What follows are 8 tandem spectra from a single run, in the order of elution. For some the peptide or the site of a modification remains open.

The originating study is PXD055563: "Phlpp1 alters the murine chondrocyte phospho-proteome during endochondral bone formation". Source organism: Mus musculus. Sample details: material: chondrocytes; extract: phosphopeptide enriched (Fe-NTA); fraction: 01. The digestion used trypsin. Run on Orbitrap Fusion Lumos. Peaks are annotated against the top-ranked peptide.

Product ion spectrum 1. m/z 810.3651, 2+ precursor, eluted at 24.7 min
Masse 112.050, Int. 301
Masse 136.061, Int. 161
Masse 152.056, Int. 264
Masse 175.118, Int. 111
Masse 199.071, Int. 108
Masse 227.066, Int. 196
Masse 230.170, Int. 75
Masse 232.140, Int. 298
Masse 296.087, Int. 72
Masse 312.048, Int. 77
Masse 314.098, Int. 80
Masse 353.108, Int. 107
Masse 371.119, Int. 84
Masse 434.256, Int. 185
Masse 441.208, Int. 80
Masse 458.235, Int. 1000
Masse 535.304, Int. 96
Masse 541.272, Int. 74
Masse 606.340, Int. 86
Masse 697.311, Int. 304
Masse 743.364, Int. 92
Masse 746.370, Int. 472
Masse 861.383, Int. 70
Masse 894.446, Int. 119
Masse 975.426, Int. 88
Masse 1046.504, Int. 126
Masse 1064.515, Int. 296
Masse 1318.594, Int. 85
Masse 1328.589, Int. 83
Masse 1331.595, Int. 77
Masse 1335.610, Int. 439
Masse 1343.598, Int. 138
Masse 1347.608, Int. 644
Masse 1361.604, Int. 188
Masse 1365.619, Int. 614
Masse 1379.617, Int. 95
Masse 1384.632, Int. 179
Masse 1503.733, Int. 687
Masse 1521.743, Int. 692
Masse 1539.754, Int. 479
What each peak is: 175.118 y1 +R, 232.140 y2 +G, 458.235 y4 +PE, 434.256 b1 +(tmtpro)-E, 535.304 b2 +T, 606.340 b3 +A, 894.446 b7, 441.208 y4-NH3, 541.272 y5-H3PO4, 1064.515 b9-H3PO4
Leading candidate: (tmtpro)-ETAGSSGST(ph)PEGR [0.95]

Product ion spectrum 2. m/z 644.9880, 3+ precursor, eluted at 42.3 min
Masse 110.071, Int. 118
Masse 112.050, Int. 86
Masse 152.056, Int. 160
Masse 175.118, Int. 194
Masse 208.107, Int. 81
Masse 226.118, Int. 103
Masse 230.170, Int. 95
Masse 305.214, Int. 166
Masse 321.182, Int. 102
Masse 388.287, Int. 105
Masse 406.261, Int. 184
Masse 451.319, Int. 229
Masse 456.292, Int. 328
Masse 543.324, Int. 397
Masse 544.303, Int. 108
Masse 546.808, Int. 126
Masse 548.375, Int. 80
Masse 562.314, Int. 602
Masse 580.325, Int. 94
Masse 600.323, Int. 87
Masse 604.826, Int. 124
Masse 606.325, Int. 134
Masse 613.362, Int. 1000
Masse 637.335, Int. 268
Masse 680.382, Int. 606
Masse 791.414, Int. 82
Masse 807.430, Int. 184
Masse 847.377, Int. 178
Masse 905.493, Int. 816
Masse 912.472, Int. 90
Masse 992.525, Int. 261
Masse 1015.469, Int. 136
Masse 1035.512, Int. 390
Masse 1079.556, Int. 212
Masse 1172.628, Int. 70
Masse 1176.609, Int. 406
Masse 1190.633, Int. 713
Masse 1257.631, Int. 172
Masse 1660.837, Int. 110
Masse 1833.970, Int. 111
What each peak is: 175.118 y1 +R, 456.292 y4 +PAL, 543.324 y5 +S, 680.382 y6 +H, 905.493 y8 +PQ, 992.525 y9 +S, 1079.556 y10 +S, 1176.609 y11 +P, 637.335 y12(2+) +P, 406.261 b1 +(tmtpro)-T, 791.414 y7-NH3, 562.314 b3-H3PO4, 226.118 internal PQ, 110.071 imm. H, 305.214 intact tag
Leading candidate: (tmtpro)-TSS(ph)PPSSPQHSPALR [0.75]; alternatively (tmtpro)-TS(ph)SPPSSPQHSPALR [0.25]
These differ only in where the modification sits.

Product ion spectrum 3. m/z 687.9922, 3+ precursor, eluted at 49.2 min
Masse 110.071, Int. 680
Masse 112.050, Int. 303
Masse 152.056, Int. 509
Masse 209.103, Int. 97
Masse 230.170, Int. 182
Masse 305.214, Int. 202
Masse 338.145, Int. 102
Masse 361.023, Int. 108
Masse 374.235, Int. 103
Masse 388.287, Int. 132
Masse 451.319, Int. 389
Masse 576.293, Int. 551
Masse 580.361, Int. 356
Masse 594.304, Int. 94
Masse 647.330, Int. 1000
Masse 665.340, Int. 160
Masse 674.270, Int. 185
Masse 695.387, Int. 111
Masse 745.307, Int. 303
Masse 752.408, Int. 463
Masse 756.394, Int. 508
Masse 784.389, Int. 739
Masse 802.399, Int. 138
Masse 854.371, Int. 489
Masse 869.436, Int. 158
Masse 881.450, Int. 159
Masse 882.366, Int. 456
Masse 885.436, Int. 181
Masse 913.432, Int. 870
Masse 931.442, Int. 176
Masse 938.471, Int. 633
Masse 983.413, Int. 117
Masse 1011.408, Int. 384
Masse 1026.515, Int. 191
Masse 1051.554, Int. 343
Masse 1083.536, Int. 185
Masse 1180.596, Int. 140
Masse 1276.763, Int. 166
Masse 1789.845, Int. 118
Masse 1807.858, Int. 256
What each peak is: 451.319 y1 +K(tmtpro), 580.361 y2 +E, 695.387 y3 +D, 752.408 y4 +G, 881.450 y5 +E, 938.471 y6 +G, 1051.554 y7 +L, 1180.596 y8 +E, 674.270 b3 +(tmtpro)-S(ph)SD, 745.307 b4 +A, 882.366 b5 +H, 1011.408 b6 +E, 576.293 b3-H3PO4, 647.330 b4-H3PO4, 784.389 b5-H3PO4, 913.432 b6-H3PO4, 1026.515 b7-H3PO4, 1083.536 b8-H3PO4, 854.371 a5, 983.413 a6, 209.103 internal AH, 338.145 internal AHE, 110.071 imm. H, 305.214 intact tag
Leading candidate: (tmtpro)-S(ph)SDAHELGEGDEK(tmtpro) [0.65]; alternatively (tmtpro)-SS(ph)DAHELGEGDEK(tmtpro) [0.35]
These differ only in where the modification sits.

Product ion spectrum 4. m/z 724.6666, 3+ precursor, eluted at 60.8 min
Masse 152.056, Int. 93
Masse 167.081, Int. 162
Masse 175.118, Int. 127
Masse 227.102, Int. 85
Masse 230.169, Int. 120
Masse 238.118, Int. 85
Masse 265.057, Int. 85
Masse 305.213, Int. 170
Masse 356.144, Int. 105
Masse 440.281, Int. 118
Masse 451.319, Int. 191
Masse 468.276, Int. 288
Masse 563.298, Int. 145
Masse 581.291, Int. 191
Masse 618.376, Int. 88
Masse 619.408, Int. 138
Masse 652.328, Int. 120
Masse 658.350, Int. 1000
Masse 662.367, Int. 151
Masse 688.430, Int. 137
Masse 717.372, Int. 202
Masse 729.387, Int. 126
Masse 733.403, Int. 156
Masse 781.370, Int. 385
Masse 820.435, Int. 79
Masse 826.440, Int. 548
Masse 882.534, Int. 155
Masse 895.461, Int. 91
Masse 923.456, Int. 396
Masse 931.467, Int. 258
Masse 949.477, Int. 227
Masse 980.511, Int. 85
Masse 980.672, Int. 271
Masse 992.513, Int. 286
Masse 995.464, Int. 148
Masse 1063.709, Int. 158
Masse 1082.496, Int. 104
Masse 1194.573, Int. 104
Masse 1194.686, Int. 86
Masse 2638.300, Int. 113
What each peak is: 175.118 y1 +R, 658.350 y6, 729.387 y7 +A, 826.440 y8 +P, 581.291 b2 +(tmtpro)-M(ox)E, 652.328 b3 +A, 781.370 b4 +E, 995.464 b6 +VD, 1082.496 b7 +S, 895.461 y9-H3PO4, 992.513 y10-H3PO4, 1194.573 y12-H3PO4, 717.372 b4-CH4SO, 931.467 b6-CH4SO, 265.057 internal PS(ph), 305.213 intact tag
Leading candidate: (tmtpro)-M(ox)EAEVDSPS(ph)PAPSLGER [0.99]

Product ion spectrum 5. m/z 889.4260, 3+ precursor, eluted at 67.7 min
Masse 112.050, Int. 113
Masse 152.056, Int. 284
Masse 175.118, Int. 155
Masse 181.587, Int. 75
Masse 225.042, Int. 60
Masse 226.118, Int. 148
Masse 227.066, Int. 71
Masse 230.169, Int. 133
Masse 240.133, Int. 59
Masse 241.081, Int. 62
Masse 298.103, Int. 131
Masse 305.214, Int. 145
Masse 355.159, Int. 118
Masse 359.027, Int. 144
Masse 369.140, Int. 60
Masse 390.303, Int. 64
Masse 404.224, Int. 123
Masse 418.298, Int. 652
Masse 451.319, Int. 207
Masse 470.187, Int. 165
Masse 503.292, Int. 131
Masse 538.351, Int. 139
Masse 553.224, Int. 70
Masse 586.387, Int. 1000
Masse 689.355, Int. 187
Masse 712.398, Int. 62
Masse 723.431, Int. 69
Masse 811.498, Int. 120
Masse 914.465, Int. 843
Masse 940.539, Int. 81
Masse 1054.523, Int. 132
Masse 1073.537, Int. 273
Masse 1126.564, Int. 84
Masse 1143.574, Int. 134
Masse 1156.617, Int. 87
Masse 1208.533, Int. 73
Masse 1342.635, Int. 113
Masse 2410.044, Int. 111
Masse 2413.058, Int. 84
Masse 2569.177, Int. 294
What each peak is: 175.118 y1 +R, 404.224 y3 +QT, 503.292 y4 +V, 689.355 y6 +GE, 914.465 y8 +PQ, 1143.574 y11 +AGT, 418.298 b1 +(tmtpro)-L, 586.387 b3 +PA, 811.498 b5 +PQ, 940.539 b6 +E, 1156.617 b8 +DT, 1054.523 y10-H2O, 390.303 a1, 226.118 internal PQ, 355.159 internal PQE, 470.187 internal PQED, 305.214 intact tag
Leading candidate: (tmtpro)-LPAPQEDTAS(ph)EAGTPQGEVQTR [0.75]; alternatively (tmtpro)-LPAPQEDTASEAGT(ph)PQGEVQTR [0.15]; alternatively (tmtpro)-LPAPQEDT(ph)ASEAGTPQGEVQTR [0.05]
These differ only in where the modification sits.

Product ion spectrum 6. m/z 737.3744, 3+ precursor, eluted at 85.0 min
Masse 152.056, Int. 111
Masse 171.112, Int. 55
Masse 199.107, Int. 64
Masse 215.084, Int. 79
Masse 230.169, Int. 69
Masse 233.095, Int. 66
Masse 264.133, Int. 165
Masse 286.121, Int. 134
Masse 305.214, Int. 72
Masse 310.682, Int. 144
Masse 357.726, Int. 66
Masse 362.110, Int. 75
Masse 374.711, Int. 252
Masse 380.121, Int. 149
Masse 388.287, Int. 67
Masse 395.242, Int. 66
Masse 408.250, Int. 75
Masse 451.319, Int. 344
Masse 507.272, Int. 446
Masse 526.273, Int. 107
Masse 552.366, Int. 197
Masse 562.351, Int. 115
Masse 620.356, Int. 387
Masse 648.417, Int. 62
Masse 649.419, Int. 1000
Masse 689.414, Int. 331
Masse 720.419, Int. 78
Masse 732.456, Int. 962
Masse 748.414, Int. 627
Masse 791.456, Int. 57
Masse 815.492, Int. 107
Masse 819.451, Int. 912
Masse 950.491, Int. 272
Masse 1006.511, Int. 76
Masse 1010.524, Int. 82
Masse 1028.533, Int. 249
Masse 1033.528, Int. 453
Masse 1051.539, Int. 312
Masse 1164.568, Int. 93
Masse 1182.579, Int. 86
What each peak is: 451.319 y1 +K(tmtpro), 552.366 y2 +T, 649.419 y3 +P, 1028.533 y6 +PTT(ph), 507.272 b2 +(tmtpro)-SD, 620.356 b3 +L, 748.414 b4 +Q, 819.451 b5 +A, 950.491 b6 +M, 1051.539 b7 +T, 1182.579 b8 +M, 732.456 y4-H3PO4, 1010.524 y6-H2O, 1033.528 b7-H2O, 1164.568 b8-H2O, 720.419 a4, 791.456 a5, 171.112 internal PT-CO, 199.107 internal PT, 215.084 internal MT-H2O, 233.095 internal MT, 362.110 internal PTT(ph)-H2O, 380.121 internal PTT(ph), 305.214 intact tag
Leading candidate: (tmtpro)-SDLQAMTMPTT(ph)PTK(tmtpro) [0.98]

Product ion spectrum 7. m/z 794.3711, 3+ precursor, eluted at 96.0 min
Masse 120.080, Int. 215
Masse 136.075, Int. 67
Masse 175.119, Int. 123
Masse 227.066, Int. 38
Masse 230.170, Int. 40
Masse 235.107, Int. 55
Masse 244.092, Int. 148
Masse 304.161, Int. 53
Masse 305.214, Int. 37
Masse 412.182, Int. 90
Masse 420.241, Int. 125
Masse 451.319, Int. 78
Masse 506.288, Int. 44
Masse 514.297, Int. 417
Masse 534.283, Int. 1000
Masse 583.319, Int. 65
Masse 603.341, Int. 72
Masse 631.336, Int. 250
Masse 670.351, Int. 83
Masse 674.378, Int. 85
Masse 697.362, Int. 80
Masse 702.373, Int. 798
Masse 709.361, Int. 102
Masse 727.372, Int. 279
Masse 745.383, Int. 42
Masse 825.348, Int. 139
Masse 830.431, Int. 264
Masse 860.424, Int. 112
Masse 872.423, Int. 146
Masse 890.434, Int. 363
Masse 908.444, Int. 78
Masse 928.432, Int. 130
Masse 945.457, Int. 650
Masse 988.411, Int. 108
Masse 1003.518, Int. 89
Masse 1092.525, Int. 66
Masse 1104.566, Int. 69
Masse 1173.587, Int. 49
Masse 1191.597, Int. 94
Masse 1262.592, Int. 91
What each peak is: 175.119 y1 +R, 304.161 y2 +E, 514.297 y4 +PL, 825.348 y7 +GSS(ph), 988.411 y8 +Y, 420.241 b1 +(tmtpro)-D, 534.283 b2 +N, 631.336 b3 +P, 702.373 b4 +A, 830.431 b5 +Q, 945.457 b6 +D, 1092.525 b7 +F, 583.319 y5-H3PO4, 670.351 y6-H3PO4, 727.372 y7-H3PO4, 890.434 y8-H3PO4, 1003.518 y9-H3PO4, 1104.566 y10-H3PO4, 1191.597 y11-H3PO4, 928.432 b6-NH3, 1262.592 b9-H2O, 506.288 a2, 603.341 a3, 674.378 a4, 235.107 internal FS, 244.092 internal QD, 412.182 internal PAQD, 120.080 imm. F, 136.075 imm. Y, 305.214 intact tag
Leading candidate: (tmtpro)-DNPAQDFSTLYGSS(ph)PLER [0.98]

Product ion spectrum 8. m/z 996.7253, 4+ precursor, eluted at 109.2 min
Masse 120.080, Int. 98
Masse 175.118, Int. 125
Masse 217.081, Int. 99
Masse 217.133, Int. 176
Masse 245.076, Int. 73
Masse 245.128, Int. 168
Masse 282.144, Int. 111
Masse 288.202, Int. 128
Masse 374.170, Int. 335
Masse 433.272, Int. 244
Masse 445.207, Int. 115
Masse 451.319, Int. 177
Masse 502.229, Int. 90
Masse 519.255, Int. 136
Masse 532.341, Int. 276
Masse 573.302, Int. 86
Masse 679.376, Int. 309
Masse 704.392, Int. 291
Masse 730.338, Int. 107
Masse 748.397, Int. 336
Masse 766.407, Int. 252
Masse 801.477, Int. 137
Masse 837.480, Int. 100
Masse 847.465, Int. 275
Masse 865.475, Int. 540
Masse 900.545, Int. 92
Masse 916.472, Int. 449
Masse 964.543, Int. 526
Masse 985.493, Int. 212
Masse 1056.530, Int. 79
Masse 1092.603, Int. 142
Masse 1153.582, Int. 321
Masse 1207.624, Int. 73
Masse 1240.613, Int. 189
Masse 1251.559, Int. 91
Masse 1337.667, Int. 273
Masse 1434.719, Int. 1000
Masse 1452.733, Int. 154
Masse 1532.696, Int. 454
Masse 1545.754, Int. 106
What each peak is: 175.118 y1 +R, 288.202 y2 +L, 704.392 y6, 916.472 y8 +PD, 1251.559 y11 +PAS(ph), 1532.696 y14 +PPS, 433.272 b1 +(tmtpro)-Q, 532.341 b2 +V, 679.376 b3 +M(ox), 766.407 b4 +S, 865.475 b5 +V, 964.543 b6 +V, 1092.603 b7 +Q, 1207.624 b8 +D, 985.493 y9-H3PO4, 1056.530 y10-H3PO4, 1153.582 y11-H3PO4, 1240.613 y12-H3PO4, 1337.667 y13-H3PO4, 1434.719 y14-H3PO4, 748.397 b4-H2O, 801.477 b5-CH4SO, 847.465 b5-H2O, 900.545 b6-CH4SO, 837.480 a5, 217.081 internal ES, 217.133 internal PF-CO, 245.076 internal DE, 245.128 internal PF, 282.144 internal PPS, 374.170 internal PFE, 445.207 internal PFEA, 502.229 internal PFEAG, 120.080 imm. F
Leading candidate: (tmtpro)-QVM(ox)SVVQDEESGLPFEAGVEPPSPAS(ph)PDSVTELR [0.99]